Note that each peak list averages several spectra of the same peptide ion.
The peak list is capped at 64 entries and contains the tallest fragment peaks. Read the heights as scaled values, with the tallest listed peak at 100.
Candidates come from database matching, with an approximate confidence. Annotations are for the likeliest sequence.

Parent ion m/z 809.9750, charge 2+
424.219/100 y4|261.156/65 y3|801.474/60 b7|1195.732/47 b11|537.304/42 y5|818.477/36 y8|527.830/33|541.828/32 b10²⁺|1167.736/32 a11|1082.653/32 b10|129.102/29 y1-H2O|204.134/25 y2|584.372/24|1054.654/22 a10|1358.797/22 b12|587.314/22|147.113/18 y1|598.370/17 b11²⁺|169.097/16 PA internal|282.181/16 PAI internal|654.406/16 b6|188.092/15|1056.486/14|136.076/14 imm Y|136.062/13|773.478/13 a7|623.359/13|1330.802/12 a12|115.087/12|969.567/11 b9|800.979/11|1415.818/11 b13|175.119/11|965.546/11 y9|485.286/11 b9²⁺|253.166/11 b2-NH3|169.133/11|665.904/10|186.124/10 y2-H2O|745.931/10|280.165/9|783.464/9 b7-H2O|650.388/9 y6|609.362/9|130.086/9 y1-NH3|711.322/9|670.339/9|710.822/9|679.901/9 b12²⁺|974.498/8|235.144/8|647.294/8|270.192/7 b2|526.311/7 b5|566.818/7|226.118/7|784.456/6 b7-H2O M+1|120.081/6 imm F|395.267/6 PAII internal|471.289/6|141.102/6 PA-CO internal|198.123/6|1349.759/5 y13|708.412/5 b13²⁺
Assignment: LRAANKFPAIIYGGK, probability 99%
PTMs: none
Chemical formula: C76H123N21O18
Theoretical neutral mass: 1617.9355 Da
From protein: Large ribosomal subunit protein bL25 (rplY, P68919)
Protein positions: 20-34
Species: Escherichia coli
Residues whose order the peaks leave open: L1-R2, A3-N5, P8-A9

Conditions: The sample was prepared from Escherichia coli. Method used for fragmentation: HCD.